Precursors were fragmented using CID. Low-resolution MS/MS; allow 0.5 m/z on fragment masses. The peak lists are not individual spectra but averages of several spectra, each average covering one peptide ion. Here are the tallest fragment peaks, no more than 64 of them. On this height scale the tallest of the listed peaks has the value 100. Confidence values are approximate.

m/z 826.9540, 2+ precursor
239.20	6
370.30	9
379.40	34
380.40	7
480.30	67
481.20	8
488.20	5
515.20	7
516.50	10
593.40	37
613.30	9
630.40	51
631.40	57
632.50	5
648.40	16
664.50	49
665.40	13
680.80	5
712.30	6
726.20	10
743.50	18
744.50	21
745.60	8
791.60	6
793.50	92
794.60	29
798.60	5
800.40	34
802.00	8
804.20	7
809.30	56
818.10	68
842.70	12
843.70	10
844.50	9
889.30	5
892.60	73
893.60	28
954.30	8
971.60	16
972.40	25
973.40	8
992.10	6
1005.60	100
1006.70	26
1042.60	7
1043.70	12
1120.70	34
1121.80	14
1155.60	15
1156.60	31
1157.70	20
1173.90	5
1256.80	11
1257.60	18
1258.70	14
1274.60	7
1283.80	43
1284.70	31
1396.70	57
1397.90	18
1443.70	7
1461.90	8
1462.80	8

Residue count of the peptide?
Residue count: 14.

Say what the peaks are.
- y3, 379.40
- y4, 480.30
- y5, 593.40
- y6, 664.50
- y7, 793.50
- y8, 892.60
- y9, 1005.60
- y10, 1120.70
- y11, 1283.80
- y12, 1396.70
- b3, 370.30
- b5, 648.40
- b10, 1173.90
- b2-H2O, 239.20
- b4-NH3, 516.50
- b5-H2O, 630.40
- b5-NH3, 631.40
- b6-H2O, 743.50
- b6-NH3, 744.50
- b7-H2O, 842.70
- b8-H2O, 971.60
- b9-H2O, 1042.60
- b9-NH3, 1043.70
- b11-H2O, 1256.80
- b13-NH3, 1461.90
- precursor-H2O++, 818.10
- y3 M+1, 380.40
- y4 M+1, 481.20
- b5-NH3 M+1, 632.50
- y6 M+1, 665.40
- b6-NH3 M+1, 745.60
- y7 M+1, 794.60
- y8 M+1, 893.60
- y9 M+1, 1006.70
- y10 M+1, 1121.80
- y11 M+1, 1284.70
- b13-NH3 M+1, 1462.80

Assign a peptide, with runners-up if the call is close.
QKIYDLVEAITGFR
Assignment confidence: 99%
Next best: none found

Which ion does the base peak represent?
mz=1005.60; ion=y9; description=the last 9 residues (LVEAITGFR), charge 1+

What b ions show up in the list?
b3, b5 and b10.

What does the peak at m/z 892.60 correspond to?
m/z 892.60 = y8; the last 8 residues (VEAITGFR), charge 1+.

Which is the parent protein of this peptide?
NADH-quinone oxidoreductase subunit C/D (nuoC, P33599), residues 340 to 353.